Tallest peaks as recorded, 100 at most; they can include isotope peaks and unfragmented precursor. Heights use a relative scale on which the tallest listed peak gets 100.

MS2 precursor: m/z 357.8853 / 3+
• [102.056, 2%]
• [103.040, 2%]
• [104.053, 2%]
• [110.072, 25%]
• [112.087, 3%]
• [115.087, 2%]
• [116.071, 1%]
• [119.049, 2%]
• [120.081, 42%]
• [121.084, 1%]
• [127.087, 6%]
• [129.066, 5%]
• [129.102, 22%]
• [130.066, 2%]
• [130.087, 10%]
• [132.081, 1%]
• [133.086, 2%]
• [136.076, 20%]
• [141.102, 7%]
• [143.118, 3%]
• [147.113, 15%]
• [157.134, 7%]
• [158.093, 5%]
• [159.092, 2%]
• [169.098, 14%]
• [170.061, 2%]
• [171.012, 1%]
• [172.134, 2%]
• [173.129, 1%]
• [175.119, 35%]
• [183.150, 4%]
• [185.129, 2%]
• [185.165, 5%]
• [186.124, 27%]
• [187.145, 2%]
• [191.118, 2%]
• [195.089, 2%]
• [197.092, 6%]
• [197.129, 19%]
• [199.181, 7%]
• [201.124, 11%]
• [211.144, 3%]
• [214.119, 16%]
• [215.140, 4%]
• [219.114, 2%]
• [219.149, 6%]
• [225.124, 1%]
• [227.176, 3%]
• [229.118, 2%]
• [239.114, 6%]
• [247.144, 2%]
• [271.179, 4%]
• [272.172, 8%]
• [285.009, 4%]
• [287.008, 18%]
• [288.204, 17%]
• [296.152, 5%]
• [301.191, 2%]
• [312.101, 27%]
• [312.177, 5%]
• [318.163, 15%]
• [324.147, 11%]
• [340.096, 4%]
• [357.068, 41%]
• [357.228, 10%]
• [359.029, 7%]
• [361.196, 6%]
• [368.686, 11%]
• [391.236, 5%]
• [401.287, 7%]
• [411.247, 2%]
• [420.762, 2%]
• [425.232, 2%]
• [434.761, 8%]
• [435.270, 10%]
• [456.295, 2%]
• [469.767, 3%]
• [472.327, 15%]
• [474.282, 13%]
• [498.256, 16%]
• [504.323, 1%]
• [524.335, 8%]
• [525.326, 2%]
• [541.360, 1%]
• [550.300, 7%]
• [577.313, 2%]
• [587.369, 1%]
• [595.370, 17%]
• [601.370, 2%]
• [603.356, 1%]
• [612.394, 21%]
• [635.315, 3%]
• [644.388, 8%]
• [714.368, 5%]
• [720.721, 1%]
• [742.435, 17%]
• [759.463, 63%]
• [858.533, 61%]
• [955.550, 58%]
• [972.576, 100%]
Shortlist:
* VNVFALRPR | 99%
Theoretical neutral mass: 1070.6349 Da
Mass error: -0.8 ppm
Intensity explained: 50%
Cleavages seen: 7 of 8
Protein: Splicing factor Cactin C-terminal domain-containing protein (Tb11.01.3480, Q383B9)
Order taken from the database: L6-R7
What each peak is:
- 112.09: imm. R-NH3
- 120.08: imm. F
- 121.08: imm. F 13C
- 157.13: AL-CO internal
- 158.09: y1-NH3
- 175.12: y1
- 185.13: AL internal
- 186.12: a2
- 191.12: FA-CO internal
- 197.09: b2-NH3
- 214.12: b2
- 219.11: FA internal
- 219.15: VF-CO internal
- 247.14: VF internal
- 271.18: y4++
- 272.17: y2
- 411.25: y3-NH3
- 524.34: y4-NH3
- 541.36: y4
- 595.37: y5-NH3
- 612.39: y5
- 742.44: y6-NH3
- 759.46: y6
- 858.53: y7
- 955.55: y8-NH3
- 972.58: y8

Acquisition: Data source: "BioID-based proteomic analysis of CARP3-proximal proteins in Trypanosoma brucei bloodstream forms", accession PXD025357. The sample analysed here came from Trypanosoma brucei. Experimental condition: material: cells; time: bloodstream form. Protease: trypsin. Source instrument: Q Exactive. Note that fragments of known charge are reported as if singly charged.